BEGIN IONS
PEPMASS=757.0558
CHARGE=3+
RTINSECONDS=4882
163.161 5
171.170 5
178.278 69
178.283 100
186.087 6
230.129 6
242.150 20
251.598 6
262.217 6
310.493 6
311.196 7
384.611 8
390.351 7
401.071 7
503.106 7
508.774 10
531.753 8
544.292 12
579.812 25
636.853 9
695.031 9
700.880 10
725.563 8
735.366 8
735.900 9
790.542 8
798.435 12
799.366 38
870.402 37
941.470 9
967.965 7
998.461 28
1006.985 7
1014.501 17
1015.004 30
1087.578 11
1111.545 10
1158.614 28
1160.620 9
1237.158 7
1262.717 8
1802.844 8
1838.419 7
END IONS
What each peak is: b9(2+) at 508.774, b10(2+) at 544.292, b11(2+) at 579.812, y7-CH4SO at 735.366, b14(2+) at 735.900, b7 at 798.435, y7 at 799.366, y8 at 870.402, y9 at 998.461, b10 at 1087.578, y10 at 1111.545, b11 at 1158.614
Rank 1: KEINALEFAAALQAGVDM(+15.99)AYK - 90%
Molecular formula: C101H161N25O32S
Calculated mass: 2268.1460 Da
Share of listed intensity explained: 35%
Backbone bonds with an ion: 7 of 20
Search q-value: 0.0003
Species: Bacillus subtilis
Measured neutral mass: 2268.146 Da
Order taken from the database: K1-E7, F8-A9, G15-K21

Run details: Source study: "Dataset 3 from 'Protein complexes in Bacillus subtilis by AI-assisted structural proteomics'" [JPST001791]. Sample from Bacillus subtilis subsp. subtilis str. 168. enzyme=trypsin. Tandem mass spectra were obtained on Orbitrap Fusion Lumos.